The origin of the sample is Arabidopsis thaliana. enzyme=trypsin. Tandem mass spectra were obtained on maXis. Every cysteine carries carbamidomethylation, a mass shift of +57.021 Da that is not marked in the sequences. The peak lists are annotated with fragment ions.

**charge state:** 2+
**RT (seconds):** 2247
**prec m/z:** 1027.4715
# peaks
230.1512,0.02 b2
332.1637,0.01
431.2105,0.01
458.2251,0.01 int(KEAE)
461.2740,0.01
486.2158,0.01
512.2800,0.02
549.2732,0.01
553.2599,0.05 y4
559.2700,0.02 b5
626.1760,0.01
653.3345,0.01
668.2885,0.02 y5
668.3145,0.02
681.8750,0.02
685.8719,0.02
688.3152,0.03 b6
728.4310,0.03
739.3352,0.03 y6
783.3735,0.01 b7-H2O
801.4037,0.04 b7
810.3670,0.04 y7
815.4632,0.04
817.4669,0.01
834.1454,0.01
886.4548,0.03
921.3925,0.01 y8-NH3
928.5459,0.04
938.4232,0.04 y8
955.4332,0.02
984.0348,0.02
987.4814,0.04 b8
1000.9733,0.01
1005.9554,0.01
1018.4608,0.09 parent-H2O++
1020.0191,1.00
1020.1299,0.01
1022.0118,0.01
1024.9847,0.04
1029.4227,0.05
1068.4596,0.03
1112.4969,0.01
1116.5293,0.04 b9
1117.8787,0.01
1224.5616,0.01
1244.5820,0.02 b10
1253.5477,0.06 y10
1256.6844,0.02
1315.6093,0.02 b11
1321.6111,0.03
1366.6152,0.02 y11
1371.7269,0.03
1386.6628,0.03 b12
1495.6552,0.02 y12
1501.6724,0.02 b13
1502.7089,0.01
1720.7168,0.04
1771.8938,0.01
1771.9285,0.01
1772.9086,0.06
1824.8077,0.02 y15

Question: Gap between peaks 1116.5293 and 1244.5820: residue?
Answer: The residue matching the gap of 128.0527 is glutamine (Q), residue mass 128.0586.

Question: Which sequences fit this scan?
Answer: TKEAEELWEQAADNYEK - secure, 99%

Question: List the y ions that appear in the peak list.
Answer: y4, y5, y6, y7, y8, y10, y11, y12 and y15.

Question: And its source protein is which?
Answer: Protein HLB1 (HLB1, Q9FHY8), residues 291 to 307; it is shared, with other genes numbering 3.

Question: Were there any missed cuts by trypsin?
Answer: 1 missed: after K2.